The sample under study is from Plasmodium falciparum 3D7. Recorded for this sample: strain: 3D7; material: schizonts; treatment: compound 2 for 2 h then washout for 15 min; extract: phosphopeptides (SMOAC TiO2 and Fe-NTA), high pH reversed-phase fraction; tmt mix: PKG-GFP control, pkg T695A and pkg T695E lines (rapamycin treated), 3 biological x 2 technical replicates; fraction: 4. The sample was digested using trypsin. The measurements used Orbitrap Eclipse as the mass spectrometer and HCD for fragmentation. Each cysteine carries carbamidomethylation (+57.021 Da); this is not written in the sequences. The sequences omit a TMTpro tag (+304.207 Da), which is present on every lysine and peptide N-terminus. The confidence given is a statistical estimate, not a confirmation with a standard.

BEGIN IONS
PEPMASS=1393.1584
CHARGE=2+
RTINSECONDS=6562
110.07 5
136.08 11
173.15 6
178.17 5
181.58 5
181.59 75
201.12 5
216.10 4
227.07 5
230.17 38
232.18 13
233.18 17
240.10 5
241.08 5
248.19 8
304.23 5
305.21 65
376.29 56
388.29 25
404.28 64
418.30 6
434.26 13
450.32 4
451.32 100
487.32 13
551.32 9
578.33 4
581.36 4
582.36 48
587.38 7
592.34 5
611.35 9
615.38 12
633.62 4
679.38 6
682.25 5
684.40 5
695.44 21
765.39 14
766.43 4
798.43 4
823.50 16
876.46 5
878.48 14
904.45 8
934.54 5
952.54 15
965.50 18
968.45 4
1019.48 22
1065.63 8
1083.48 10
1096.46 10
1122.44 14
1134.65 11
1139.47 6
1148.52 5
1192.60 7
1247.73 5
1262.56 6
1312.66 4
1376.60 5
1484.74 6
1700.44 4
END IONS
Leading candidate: VM(+15.99)QCEDENNLS(+79.97)IEQIMK
Match confidence: very high
Calculated mass: 2784.3031 Da
Matched intensity: 55%
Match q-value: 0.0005
From protein: Uncharacterized protein (PF3D7_1014900, Q8IJP6)
Residues: 2202-2218
Matched peaks:
451.32 y1
305.21 intact tag
404.28 b1
376.29 a1
582.36 y2
1019.48 b6-CH4SO
695.44 y3
823.50 y4
952.54 y5
487.32 b2-CH4SO
615.38 b3-CH4SO
1134.65 y7-H3PO4
1083.48 b6
551.32 b2
904.45 b5-CH4SO
1065.63 y6
679.38 b3
1262.56 b8-CH4SO
1376.60 b9-CH4SO
1247.73 y8-H3PO4
934.54 y5-H2O
1148.52 b7-CH4SO
968.45 b5